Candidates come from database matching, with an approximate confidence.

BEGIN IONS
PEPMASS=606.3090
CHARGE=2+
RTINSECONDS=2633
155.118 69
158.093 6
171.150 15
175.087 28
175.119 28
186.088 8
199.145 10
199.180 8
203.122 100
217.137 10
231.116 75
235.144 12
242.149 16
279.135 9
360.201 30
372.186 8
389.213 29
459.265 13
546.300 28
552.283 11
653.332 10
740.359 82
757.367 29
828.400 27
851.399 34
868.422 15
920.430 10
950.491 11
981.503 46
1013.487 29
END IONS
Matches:
  VMLQSTYGNAK (confidence 99%)
Elemental formula: C52H86N14O17S; Intensity explained: 55%; Bond coverage: 6 of 10; From protein: Mitochondrial carrier protein (THAPSDRAFT_38890, B8CGK8); Measured neutral mass: 1210.603 Da; Order taken from the database: V1-M2, G8-K11
Labelled peaks:
int. NA-CO 158.09
int. NA 186.09
a2 203.12
b2 231.12
int. LQ 242.15
y4-NH3 372.19
y4 389.21
y5 552.28
y6 653.33
y7 740.36
y8-NH3 851.40
y8 868.42
y9 981.50

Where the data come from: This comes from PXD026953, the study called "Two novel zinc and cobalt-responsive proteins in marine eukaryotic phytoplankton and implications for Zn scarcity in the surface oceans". The study asks how marine diatoms respond at the proteome level to scarce zinc and cobalt, and identifies two Zn/Co responsive proteins (ZCRP-A and ZCRP-B). In this dataset, Thalassiosira pseudonana cultures grown with added zinc (no cobalt) or with a range of added cobalt (no zinc) were analysed by label-free global proteomics. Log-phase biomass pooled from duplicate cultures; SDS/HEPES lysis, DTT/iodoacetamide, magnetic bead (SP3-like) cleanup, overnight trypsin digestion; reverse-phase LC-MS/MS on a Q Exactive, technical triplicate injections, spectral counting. The sample: organism: Thalassiosira pseudonana; strain: CCMP1335; material: whole cells; treatment: cobalt added (no zinc); time: log phase; medium: EDTA-buffered trace metal seawater medium. The peptides result from digestion with trypsin. Instrument for these spectra: Q Exactive.